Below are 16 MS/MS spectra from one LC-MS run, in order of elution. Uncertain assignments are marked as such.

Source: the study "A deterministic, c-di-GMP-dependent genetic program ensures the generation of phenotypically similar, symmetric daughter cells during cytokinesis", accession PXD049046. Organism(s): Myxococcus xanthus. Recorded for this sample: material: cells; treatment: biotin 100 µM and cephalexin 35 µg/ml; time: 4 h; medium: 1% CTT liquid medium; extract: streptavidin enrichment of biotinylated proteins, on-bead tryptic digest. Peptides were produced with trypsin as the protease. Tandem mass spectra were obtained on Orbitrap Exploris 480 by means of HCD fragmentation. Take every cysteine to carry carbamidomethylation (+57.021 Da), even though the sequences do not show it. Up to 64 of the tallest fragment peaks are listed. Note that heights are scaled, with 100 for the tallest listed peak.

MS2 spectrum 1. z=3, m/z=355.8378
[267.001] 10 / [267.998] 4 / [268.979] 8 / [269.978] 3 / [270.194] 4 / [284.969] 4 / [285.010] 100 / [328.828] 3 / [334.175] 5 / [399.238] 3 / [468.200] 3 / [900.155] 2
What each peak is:
- b2, 270.194
- b3, 399.238
What it could be:
#1 RIENSGM(ox)DK 0.90
Formula: C41H72N14O17S | Monoisotopic mass: 1064.4921 Da | Bond coverage: 2 of 8 | Precursor neutral mass: 1064.492 Da

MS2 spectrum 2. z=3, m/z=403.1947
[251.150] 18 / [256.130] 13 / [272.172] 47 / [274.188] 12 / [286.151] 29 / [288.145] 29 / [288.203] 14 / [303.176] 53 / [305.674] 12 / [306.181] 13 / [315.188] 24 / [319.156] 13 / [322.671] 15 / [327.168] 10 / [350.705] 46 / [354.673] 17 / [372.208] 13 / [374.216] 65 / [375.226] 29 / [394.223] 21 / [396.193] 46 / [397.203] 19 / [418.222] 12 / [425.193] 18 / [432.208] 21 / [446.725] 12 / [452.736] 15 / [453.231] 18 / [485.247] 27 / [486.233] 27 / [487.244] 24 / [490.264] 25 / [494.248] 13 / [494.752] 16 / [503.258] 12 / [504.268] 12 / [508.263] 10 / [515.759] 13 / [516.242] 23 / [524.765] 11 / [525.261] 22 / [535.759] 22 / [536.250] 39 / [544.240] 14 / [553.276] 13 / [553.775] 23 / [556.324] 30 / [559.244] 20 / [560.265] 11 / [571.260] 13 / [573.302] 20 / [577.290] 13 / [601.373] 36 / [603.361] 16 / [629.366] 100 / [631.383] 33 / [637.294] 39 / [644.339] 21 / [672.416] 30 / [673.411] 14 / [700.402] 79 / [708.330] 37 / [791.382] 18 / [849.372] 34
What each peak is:
- y6-H2O++, 397.203
- y7++, 486.233
- a4, 516.242
- y8++, 535.759
- y4, 536.250
- b4, 544.240
What it could be:
#1 HVCFKCQTK 0.90
Formula: C51H82N16O14S2 | Monoisotopic mass: 1206.5638 Da | Bond coverage: 4 of 8 | Precursor neutral mass: 1206.562 Da
Apparently also in the isolation window: VDHRPGELSGGEAQR, charge 4, m/z 402.70; its peaks: y2 303.176, y3 374.216, y4 503.258, b4 508.263, b7 791.382

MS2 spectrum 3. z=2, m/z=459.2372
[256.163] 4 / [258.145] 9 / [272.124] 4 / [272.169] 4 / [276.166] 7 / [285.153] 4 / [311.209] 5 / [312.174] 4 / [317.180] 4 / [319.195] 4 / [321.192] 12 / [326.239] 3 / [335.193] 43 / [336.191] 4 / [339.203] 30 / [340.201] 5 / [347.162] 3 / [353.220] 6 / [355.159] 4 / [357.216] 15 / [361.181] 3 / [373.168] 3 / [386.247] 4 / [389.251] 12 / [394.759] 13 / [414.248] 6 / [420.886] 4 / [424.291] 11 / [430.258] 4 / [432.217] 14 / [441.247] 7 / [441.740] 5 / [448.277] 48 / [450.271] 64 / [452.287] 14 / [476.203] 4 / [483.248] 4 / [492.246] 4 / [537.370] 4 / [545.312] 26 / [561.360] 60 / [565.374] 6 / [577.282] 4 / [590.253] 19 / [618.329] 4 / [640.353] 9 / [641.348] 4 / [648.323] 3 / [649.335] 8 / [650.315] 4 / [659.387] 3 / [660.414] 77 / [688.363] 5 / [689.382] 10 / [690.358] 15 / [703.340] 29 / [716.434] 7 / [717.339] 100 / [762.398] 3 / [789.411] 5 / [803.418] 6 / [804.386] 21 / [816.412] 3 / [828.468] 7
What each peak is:
- b3, 258.145
- b4-H2O, 355.159
- y3, 361.181
- b4, 373.168
- y4, 432.217
- y5, 545.312
- y7, 717.339
- y8, 816.412
What it could be:
#1 TVGDIAEGR 0.99
Formula: C37H64N12O15 | Monoisotopic mass: 916.4614 Da | Bond coverage: 6 of 8 | Precursor neutral mass: 916.460 Da

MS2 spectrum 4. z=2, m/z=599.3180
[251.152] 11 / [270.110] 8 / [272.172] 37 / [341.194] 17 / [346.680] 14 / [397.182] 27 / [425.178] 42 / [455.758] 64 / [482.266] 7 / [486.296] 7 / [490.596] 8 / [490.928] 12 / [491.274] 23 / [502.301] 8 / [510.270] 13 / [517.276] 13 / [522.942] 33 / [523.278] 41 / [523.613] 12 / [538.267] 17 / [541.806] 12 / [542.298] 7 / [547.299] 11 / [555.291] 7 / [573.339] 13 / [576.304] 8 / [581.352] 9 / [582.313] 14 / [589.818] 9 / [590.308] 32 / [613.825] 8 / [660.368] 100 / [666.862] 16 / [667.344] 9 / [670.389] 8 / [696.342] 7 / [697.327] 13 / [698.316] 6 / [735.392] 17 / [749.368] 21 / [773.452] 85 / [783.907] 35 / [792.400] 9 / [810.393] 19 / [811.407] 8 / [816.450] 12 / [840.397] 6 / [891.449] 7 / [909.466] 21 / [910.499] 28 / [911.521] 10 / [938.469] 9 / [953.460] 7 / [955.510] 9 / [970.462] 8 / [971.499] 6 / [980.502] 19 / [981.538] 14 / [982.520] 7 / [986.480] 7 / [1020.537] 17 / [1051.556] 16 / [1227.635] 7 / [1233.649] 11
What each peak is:
- int. HL, 251.152
- b3-H2O, 270.110
- a4, 397.182
- b4, 425.178
- y8++, 455.758
- y9-H2O++, 482.266
- y9++, 491.274
- y4, 502.301
- a5, 510.270
- b5, 538.267
- y10++, 541.806
- y5, 573.339
- parent-H2O++, 590.308
- y6, 660.368
- b7, 696.342
- y7, 773.452
- y8, 910.499
- y9, 981.538
What it could be:
#1 DTAHLSAVVER 0.90
Formula: C50H84N16O18 | Monoisotopic mass: 1196.6149 Da | Bond coverage: 7 of 10 | Precursor neutral mass: 1196.621 Da

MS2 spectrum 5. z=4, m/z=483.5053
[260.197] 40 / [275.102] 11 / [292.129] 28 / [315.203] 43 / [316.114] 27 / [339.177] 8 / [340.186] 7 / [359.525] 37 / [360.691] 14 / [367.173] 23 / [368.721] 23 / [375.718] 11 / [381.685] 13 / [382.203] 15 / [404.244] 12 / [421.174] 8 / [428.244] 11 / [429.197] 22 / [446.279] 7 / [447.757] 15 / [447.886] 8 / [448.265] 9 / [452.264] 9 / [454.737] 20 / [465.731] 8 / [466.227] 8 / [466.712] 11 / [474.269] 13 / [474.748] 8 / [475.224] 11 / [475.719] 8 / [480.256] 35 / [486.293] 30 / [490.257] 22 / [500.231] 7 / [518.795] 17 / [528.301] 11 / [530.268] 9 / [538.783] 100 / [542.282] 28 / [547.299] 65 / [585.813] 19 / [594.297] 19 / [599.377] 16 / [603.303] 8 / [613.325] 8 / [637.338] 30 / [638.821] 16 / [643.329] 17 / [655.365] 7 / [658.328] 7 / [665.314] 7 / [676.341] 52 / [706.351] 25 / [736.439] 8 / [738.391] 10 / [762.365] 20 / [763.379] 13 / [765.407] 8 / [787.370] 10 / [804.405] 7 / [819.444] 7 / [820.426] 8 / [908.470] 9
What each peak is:
- y3, 315.203
- int. DEA, 316.114
- y11+++, 359.525
- int. IDEA, 429.197
- y9++, 454.737
- y10++, 490.257
- y11-NH3++, 530.268
- y11++, 538.783
- b5, 542.282
- y12-H2O++, 594.297
- y12++, 603.303
- y13++, 638.821
- b6, 655.365
- y9, 908.470
What it could be:
#1 IIDEAIAEPAGGAHRDPAK 0.90
Formula: C83H135N25O28 | Monoisotopic mass: 1929.9908 Da | Bond coverage: 7 of 18 | Precursor neutral mass: 1929.992 Da
Apparently also in the isolation window: ASAHIPELK, charge 2, m/z 483.27; its peaks: y2 260.197, b4 367.173, b5 480.256, y4 486.293, y5 599.377, b7 706.351, y6 736.439

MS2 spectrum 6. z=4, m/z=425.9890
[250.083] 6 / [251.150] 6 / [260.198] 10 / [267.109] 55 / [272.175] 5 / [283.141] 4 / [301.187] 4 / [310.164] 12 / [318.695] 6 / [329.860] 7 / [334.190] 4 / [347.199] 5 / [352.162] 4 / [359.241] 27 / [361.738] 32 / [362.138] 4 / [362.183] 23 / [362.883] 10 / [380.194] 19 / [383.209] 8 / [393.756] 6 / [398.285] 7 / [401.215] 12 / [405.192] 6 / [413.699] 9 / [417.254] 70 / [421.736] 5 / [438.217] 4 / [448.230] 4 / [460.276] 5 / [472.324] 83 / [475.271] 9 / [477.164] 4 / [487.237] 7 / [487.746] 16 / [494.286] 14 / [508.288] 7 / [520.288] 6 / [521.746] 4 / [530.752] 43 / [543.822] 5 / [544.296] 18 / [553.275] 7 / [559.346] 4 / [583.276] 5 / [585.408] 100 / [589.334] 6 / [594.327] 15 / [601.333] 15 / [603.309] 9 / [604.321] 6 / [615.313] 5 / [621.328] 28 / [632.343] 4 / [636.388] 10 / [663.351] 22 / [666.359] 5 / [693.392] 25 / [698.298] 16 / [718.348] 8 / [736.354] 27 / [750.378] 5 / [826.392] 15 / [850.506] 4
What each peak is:
- a3, 272.175
- b3-NH3, 283.141
- y8+++, 329.860
- y9+++, 362.883
- b4-H2O, 383.209
- b4, 401.215
- parent-NH3++++, 421.736
- y4, 460.276
- y8++, 494.286
- y9++, 543.822
- y5, 559.346
- y10++, 601.333
- b6, 615.313
- y7, 850.506
What it could be:
#1 KGNTVDVHYKVDVVK 0.90
Formula: C76H125N21O23 | Monoisotopic mass: 1699.9257 Da | Bond coverage: 7 of 14 | Precursor neutral mass: 1699.927 Da
Apparently also in the isolation window: EHILLAR, charge 2, m/z 426.26; its peaks: b2 267.109, y3 359.241, b3 380.194, y4 472.324, y5 585.408

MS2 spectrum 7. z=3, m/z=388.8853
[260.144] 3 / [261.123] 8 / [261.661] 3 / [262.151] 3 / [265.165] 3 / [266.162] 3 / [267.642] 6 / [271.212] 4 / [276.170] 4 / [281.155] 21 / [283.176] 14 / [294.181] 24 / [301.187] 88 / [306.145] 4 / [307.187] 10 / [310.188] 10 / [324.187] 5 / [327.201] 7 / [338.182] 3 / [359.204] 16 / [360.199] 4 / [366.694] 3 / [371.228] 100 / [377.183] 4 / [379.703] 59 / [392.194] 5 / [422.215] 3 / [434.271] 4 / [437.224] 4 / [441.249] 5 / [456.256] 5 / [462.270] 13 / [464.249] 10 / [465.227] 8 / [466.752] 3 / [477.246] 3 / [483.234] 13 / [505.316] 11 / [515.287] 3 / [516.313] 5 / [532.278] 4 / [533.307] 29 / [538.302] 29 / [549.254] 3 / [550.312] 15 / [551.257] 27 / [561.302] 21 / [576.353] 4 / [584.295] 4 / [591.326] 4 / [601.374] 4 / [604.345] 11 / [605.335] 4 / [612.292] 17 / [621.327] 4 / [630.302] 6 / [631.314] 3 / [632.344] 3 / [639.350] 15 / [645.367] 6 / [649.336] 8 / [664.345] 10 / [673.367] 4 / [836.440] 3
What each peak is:
- y5++, 281.155
- y3-H2O, 283.176
- y3, 301.187
- int. SFA, 306.145
- int. SFAA, 377.183
- b4, 462.270
- y4, 464.249
- a5, 505.316
- b5, 533.307
- y5, 561.302
- a6, 576.353
- b6, 604.345
- y6, 632.344
What it could be:
#1 KVSFAAPYPGK 0.99
Formula: C56H85N13O14 | Monoisotopic mass: 1163.6339 Da | Bond coverage: 5 of 10 | Precursor neutral mass: 1163.634 Da

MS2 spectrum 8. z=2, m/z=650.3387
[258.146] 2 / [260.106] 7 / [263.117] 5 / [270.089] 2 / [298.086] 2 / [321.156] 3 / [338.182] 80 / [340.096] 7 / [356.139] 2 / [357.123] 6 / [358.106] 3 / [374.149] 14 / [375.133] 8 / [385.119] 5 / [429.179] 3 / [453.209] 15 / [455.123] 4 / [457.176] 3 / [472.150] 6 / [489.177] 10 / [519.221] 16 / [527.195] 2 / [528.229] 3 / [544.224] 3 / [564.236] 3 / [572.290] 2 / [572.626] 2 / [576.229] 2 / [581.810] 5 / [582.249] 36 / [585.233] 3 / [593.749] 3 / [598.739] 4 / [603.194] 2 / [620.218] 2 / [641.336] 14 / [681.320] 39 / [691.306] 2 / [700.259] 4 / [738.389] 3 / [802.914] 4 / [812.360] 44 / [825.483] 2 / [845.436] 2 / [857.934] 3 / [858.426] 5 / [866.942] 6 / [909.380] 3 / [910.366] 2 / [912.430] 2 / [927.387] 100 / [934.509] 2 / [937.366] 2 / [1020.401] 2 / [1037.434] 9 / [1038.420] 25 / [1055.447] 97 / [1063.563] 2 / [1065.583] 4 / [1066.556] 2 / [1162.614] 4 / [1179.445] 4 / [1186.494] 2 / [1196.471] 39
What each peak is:
- y2-NH3, 258.146
- y11++, 581.810
- parent-H2O++, 641.336
- b9, 912.430
- y11, 1162.614
What it could be:
#1 HPGESISGFIQK 0.60
Precursor neutral mass: 1298.663 Da
Apparently also in the isolation window: NMQDMVEDYR, charge 2, m/z 650.77; its peaks: y2 338.182, b3 374.149, y3 453.209, b4 489.177, y4 582.249, b5 620.218, y5 681.320, y6 812.360, y7 927.387, y8 1055.447, y9 1186.494

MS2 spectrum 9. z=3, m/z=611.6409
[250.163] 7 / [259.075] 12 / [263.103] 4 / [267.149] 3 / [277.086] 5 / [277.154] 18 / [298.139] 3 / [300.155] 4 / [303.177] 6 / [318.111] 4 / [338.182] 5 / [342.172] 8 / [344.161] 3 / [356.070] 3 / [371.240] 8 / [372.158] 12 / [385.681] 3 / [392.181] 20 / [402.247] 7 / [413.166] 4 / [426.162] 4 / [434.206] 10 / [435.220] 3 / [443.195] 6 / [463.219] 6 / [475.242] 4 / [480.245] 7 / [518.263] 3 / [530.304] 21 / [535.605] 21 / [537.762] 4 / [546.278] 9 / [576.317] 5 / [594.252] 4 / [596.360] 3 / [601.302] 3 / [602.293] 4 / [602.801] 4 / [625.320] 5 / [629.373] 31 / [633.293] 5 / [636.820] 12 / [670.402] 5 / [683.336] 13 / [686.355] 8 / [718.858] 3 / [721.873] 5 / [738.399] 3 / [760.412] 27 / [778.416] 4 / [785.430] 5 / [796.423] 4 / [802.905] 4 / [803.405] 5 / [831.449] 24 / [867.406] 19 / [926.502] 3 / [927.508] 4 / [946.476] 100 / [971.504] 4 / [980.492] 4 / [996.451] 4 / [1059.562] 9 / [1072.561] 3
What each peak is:
- y7++, 385.681
- y8++, 434.206
- y15+++, 535.605
- y6, 633.293
- y13++, 718.858
- y15++, 802.905
- y15++ 13C, 803.405
- y8, 867.406
- y9, 980.492
What it could be:
#1 VEPAEDVLLPHESGQGR 0.90
#2 EM(ox)LAVAETWDNGKPVR picked at isotope +1 0.05
More than one sequence is compatible with the scan.
Formula: C78H125N23O28 | Monoisotopic mass: 1831.9064 Da | Bond coverage: 6 of 16 | Precursor neutral mass: 1831.901 Da
Apparently also in the isolation window: YLDAMVQVQR, charge 2, m/z 611.82; its peaks: b2 277.154, y2 303.177, b3 392.181, y3 402.247, b4 463.219, y4 530.304, y5 629.373, y6 760.412, y7 831.449, y8 946.476, y9 1059.562

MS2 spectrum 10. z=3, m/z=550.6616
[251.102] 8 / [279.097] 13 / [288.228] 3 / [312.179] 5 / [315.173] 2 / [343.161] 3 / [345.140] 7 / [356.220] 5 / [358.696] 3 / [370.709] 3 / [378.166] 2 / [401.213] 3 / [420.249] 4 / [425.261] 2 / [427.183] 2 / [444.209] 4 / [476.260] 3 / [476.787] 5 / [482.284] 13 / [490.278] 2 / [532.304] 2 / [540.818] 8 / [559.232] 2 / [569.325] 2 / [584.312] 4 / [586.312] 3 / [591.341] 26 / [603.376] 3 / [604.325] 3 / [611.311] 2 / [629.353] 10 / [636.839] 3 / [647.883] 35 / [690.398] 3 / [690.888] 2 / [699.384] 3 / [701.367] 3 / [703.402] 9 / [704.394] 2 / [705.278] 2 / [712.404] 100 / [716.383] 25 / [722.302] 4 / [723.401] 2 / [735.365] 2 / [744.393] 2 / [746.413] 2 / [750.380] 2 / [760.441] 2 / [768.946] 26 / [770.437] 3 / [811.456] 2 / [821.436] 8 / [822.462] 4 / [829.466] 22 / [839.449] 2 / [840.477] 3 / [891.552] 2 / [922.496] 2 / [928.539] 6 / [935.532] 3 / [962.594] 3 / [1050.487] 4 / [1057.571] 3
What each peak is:
- b3, 356.220
- y6++, 370.709
- y7++, 420.249
- y8++, 476.787
- y9-NH3++, 532.304
- y9++, 540.818
- y5, 584.312
- y10++, 591.341
- y11++, 647.883
- y12-H2O++, 703.402
- y12++, 712.404
- y13++, 768.946
- y7-NH3, 822.462
What it could be:
#1 LLELTQLVRPNPTR 0.99
Formula: C73H128N22O21 | Monoisotopic mass: 1648.9624 Da | Bond coverage: 9 of 13 | Precursor neutral mass: 1648.963 Da

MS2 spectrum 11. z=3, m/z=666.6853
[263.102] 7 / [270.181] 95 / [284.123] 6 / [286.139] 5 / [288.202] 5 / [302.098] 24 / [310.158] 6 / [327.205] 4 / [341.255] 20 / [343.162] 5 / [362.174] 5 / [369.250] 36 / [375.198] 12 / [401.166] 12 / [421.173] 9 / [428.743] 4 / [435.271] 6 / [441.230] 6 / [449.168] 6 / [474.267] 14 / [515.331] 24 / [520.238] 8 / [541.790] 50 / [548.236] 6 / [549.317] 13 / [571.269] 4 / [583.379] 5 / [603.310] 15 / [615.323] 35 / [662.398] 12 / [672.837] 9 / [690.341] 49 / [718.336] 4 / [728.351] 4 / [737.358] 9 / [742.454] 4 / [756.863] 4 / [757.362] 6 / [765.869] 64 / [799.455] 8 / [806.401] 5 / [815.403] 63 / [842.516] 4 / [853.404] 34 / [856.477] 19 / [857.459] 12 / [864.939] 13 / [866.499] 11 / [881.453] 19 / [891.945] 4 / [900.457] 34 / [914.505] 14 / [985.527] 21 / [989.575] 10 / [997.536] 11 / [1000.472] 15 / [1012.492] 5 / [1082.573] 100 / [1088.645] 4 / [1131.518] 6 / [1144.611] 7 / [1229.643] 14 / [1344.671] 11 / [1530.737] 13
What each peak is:
- int. DF, 263.102
- b3, 270.181
- int. PEG, 284.123
- int. VGE, 286.139
- y2, 288.202
- int. GED, 302.098
- int. AVVG, 327.205
- a4, 341.255
- b4, 369.250
- int. VGED, 401.166
- y7++, 428.743
- y3, 435.271
- int. GEDF, 449.168
- y9++, 541.790
- y4, 549.317
- y10++, 615.323
- y5, 662.398
- y11++, 672.837
- y12-H2O++, 728.351
- y12++, 737.358
- y13-H2O++, 756.863
- y13-NH3++, 757.362
- y13++, 765.869
- y6, 799.455
- y14-H2O++, 806.401
- y14++, 815.403
- y7, 856.477
- y15++, 864.939
- y16-NH3++, 891.945
- y16++, 900.457
- y8, 985.527
- y9, 1082.573
- y10, 1229.643
- y11, 1344.671
- y13, 1530.737
What it could be:
#1 VVAVVGEDFPEGHLNFLR 0.99
Formula: C92H140N24O26 | Monoisotopic mass: 1997.0371 Da | Bond coverage: 15 of 17 | Precursor neutral mass: 1997.034 Da
Apparently also in the isolation window: VKEILGPEMFYSEVAER, charge 3, m/z 666.34; its peaks: y3 375.198, y4 474.267, b5 583.379, y5 603.310, y6 690.341, y7 853.404, b8 866.499, b9 997.536, y8 1000.472, y9 1131.518, b10 1144.611

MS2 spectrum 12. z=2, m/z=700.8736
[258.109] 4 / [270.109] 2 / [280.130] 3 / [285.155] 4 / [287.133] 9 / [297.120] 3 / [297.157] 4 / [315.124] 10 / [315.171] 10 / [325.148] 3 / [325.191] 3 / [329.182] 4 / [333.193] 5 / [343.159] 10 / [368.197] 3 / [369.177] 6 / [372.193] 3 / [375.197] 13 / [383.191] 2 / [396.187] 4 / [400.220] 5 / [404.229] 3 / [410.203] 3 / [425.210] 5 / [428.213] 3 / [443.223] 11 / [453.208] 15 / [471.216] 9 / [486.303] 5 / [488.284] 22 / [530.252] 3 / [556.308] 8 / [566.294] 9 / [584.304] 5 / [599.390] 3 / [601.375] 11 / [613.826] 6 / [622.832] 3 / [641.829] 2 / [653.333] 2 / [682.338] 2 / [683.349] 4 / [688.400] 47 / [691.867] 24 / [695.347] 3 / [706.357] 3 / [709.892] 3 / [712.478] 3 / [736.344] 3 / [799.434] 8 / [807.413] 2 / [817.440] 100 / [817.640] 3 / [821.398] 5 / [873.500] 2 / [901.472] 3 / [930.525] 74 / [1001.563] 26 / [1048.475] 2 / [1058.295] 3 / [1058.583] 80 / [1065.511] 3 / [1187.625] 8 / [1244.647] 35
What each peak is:
- int. EGA, 258.109
- b4-H2O, 325.148
- b4, 343.159
- y3, 375.197
- y7-H2O++, 400.220
- a6, 443.223
- b6-H2O, 453.208
- b6, 471.216
- y4, 488.284
- a7, 556.308
- b7-H2O, 566.294
- b7, 584.304
- y12-H2O++, 613.826
- y12++, 622.832
- y6, 688.400
- parent-H2O++, 691.867
- y7-H2O, 799.434
- y7, 817.440
- y8, 930.525
- y9, 1001.563
- y10, 1058.583
- y11, 1187.625
- y12, 1244.647
What it could be:
#1 GVGEGAIESILEAR 0.99
Formula: C59H101N17O22 | Monoisotopic mass: 1399.7307 Da | Bond coverage: 9 of 13 | Precursor neutral mass: 1399.733 Da

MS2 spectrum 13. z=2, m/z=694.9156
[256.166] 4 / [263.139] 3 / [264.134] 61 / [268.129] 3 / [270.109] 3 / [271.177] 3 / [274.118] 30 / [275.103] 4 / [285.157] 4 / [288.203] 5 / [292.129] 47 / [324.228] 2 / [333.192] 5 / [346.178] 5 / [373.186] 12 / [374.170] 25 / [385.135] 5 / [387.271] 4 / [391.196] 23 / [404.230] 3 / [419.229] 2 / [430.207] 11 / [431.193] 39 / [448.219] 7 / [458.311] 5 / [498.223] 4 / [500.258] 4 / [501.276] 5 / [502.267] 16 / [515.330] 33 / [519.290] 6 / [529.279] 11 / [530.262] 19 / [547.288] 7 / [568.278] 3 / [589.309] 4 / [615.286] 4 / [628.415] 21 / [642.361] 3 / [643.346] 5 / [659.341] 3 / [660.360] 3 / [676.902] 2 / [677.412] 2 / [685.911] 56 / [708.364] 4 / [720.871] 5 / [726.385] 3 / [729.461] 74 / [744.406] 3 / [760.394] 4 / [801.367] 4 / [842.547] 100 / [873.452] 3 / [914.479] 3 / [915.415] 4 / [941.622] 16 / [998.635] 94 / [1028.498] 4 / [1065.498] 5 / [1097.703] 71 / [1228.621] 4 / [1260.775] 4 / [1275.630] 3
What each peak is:
- int. VGV, 256.166
- int. YV, 263.139
- a2, 264.134
- y2-NH3, 271.177
- b2-H2O, 274.118
- b2-NH3, 275.103
- y2, 288.203
- b2, 292.129
- b3-H2O, 373.186
- b3-NH3, 374.170
- y3, 387.271
- b3, 391.196
- int. YVGV, 419.229
- b4-H2O, 430.207
- b4-NH3, 431.193
- b4, 448.219
- y4, 458.311
- y5, 515.330
- a5, 519.290
- b5-H2O, 529.279
- b5-NH3, 530.262
- b5, 547.288
- y6, 628.415
- b6-H2O, 642.361
- b6-NH3, 643.346
- parent-H2O++, 685.911
- y7, 729.461
- y8, 842.547
- y9, 941.622
- y10, 998.635
- y11, 1097.703
- y12, 1260.775
What it could be:
#1 QYVGVITLGAVIR 0.99
Formula: C64H109N17O17 | Monoisotopic mass: 1387.8187 Da | Bond coverage: 11 of 12 | Precursor neutral mass: 1387.817 Da

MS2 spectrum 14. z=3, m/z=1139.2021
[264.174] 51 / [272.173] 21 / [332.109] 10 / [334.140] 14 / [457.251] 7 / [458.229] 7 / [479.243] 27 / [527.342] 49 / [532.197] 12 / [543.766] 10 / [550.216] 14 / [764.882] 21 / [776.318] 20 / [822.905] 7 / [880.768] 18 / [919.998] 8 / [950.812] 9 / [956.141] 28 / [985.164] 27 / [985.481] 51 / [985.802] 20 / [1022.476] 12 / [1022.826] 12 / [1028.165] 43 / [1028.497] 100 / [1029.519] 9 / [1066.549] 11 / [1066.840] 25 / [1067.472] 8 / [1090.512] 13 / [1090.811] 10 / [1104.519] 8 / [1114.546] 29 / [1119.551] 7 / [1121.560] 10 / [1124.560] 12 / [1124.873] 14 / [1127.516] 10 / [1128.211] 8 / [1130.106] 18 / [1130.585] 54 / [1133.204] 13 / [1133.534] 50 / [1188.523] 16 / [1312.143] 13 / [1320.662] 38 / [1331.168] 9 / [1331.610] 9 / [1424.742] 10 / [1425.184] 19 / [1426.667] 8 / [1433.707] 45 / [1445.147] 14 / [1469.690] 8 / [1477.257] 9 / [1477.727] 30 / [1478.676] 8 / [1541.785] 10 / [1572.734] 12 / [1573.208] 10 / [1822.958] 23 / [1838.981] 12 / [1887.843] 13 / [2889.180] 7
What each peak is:
- y4++, 264.174
- y2, 272.173
- int. DES, 332.109
- b3, 334.140
- y8++, 479.243
- y4, 527.342
- b5-H2O, 532.197
- y9++, 543.766
- b5, 550.216
- y13++, 764.882
- b7, 776.318
- y26+++, 1028.165
- y26+++ 13C, 1028.497
- y18++, 1114.546
- parent-H2O+++, 1133.204
- parent-NH3+++, 1133.534
- b11, 1188.523
- y22-NH3++, 1312.143
- y22++, 1320.662
- y24-NH3++, 1425.184
- y24++, 1433.707
- b25++, 1445.147
- b27++, 1572.734
- b16, 1887.843
What it could be:
#1 FADESPEPSLDELWRDTIVEEGEEDVRPR 0.90
Formula: C147H223N39O55 | Monoisotopic mass: 3414.5852 Da | Bond coverage: 9 of 28 | Precursor neutral mass: 3414.584 Da

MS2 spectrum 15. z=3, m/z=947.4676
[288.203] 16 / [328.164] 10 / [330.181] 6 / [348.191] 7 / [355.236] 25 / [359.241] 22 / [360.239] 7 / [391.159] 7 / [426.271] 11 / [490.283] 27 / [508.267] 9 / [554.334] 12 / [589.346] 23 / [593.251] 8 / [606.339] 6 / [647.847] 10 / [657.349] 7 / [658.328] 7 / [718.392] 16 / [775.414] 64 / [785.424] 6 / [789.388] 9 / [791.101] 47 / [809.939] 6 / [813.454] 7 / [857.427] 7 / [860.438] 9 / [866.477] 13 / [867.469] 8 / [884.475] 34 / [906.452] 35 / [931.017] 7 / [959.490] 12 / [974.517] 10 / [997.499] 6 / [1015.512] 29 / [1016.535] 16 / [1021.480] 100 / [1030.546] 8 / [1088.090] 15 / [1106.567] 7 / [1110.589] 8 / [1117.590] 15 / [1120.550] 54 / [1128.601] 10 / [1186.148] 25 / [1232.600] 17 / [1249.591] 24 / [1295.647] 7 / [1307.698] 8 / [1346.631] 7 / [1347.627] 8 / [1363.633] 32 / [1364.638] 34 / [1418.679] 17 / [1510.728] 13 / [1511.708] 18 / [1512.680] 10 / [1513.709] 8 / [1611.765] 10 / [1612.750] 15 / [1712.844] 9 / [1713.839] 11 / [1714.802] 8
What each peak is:
- y2, 288.203
- int. QAQ, 328.164
- b3, 355.236
- y3, 359.241
- int. FNE, 391.159
- b4, 426.271
- y4, 490.283
- b5, 554.334
- y5, 589.346
- y6, 718.392
- y7, 775.414
- b8, 813.454
- b9-H2O, 866.477
- b9-NH3, 867.469
- b9, 884.475
- y8, 906.452
- b10-H2O, 997.499
- b10, 1015.512
- y9, 1021.480
- b11-H2O, 1110.589
- y10, 1120.550
- b11, 1128.601
- y11, 1249.591
- y12-NH3, 1346.631
- y12-NH3 13C, 1347.627
- y12, 1363.633
- y12 13C, 1364.638
- y13, 1510.728
- y14, 1611.765
What it could be:
#1 LIQAQSTAAMLTTFNEVDMGEVMALR 0.99
Formula: C121H202N32O40S3 | Monoisotopic mass: 2839.3918 Da | Bond coverage: 20 of 25 | Precursor neutral mass: 2839.381 Da

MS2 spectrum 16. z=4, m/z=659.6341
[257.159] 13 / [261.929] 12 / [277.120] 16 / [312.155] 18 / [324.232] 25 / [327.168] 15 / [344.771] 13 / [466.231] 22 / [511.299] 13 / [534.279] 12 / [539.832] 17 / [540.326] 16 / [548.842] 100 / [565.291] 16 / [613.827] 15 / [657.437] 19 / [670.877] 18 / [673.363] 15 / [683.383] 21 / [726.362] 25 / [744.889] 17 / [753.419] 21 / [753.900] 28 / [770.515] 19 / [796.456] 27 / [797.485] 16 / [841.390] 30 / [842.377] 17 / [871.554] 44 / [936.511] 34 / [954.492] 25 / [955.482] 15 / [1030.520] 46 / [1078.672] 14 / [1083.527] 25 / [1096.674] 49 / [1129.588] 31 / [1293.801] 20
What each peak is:
- b3, 257.159
- int. FE, 277.120
- int. PQT, 327.168
- y10-H2O++, 539.832
- y10-NH3++, 540.326
- y10++, 548.842
- y6, 657.437
- b7, 683.383
- y7, 770.515
- b8, 796.456
- y8, 871.554
- b10-H2O, 936.511
- y10-H2O, 1078.672
- y10, 1096.674
What it could be:
#1 AGKPLSELASIFEPVPQTLVNVVVK 0.90
Formula: C122H203N29O35 | Monoisotopic mass: 2634.4996 Da | Bond coverage: 7 of 24 | Precursor neutral mass: 2634.507 Da